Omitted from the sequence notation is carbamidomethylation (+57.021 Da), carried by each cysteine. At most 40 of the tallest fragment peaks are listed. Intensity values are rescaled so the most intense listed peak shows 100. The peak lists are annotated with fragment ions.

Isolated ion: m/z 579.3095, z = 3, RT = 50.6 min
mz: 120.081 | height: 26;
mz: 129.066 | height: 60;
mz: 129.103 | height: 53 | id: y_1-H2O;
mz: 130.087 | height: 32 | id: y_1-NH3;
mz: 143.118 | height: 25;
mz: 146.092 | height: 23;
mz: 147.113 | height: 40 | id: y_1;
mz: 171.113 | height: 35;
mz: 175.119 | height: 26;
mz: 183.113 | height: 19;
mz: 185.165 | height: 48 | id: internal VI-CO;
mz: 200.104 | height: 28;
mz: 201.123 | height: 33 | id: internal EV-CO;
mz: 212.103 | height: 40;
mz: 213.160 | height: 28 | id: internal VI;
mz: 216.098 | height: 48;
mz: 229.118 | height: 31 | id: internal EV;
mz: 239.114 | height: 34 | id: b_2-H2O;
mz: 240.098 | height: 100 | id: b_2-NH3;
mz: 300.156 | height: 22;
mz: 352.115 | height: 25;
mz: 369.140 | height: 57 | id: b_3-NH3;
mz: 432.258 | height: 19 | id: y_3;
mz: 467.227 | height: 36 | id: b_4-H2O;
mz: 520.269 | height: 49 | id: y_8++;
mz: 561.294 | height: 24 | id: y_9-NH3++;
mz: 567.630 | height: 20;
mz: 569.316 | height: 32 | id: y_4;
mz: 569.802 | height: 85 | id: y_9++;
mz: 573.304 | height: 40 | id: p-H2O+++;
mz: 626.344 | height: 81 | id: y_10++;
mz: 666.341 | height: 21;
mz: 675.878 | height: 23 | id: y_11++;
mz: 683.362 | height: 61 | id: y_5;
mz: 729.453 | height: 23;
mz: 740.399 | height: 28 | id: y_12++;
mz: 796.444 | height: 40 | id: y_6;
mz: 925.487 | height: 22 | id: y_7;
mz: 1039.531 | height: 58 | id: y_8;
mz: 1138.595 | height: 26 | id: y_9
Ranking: {"QQEVIVNELNHREK": "99%"}
Formula: C73H122N24O25; Precursor mass error: +3.1 ppm; Bond coverage: 11 of 13; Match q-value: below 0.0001; Protein match: Ribosome-binding protein 1 (tcc-1, Q9GRZ9); Protein positions: 429-442; Species: Caenorhabditis elegans; Order taken from the database: R12-E13

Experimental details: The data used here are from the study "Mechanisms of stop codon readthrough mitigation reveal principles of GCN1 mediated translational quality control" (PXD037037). Species in the dataset: Caenorhabditis elegans and Homo sapiens. Digestion protease: trypsin. The mass spectrometer used was Q Exactive HF, with HCD as the fragmentation method.